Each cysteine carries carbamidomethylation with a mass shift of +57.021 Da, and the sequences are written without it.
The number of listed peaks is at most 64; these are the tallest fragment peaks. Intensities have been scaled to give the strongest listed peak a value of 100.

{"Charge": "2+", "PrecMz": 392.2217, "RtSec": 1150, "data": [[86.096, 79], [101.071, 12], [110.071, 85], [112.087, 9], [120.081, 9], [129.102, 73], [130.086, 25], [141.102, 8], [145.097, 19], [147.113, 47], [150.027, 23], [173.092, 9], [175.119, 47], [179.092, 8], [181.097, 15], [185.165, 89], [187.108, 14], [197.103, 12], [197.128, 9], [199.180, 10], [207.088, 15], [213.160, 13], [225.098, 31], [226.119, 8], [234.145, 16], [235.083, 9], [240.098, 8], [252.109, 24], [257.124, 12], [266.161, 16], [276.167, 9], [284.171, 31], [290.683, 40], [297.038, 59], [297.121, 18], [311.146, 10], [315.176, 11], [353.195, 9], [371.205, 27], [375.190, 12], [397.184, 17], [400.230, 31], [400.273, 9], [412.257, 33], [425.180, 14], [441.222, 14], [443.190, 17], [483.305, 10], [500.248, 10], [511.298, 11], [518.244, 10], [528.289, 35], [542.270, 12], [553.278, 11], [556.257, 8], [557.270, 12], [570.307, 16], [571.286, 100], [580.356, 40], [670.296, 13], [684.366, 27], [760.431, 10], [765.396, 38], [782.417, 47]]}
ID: VIAESHK
ID confidence: near certain, 99%
Modified residues: none
Formula: C34H58N10O11
Precursor mass error: +0.2 ppm
Intensity explained: 43%
Backbone bonds with an ion: 6 of 6
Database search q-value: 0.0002
Order not shown by the fragments: none
Explained peaks: 571.29 = y(5)+, 185.17 = a(2)+, 110.07 = imm H, 86.10 = imm L/I, 129.10 = y(1)-H2O+, 147.11 = y(1)+, 284.17 = y(2)+, 371.21 = y(3)+, 684.37 = y(6)+, 130.09 = y(1)-NH3+, 266.16 = y(2)-H2O+, 425.18 = internal-AESH, 213.16 = b(2)+, 553.28 = y(5)-H2O+, 500.25 = y(4)+, 353.20 = y(3)-H2O+

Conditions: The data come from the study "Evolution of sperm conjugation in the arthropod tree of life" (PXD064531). Experimental condition: organism: Cuerna striata; material: spermatostyles (pooled from several males); extract: SDS-PAGE gel slice, in-gel tryptic digest; fraction: gel slice 2. The digest was prepared with trypsin. Which instrument? Orbitrap Fusion Lumos.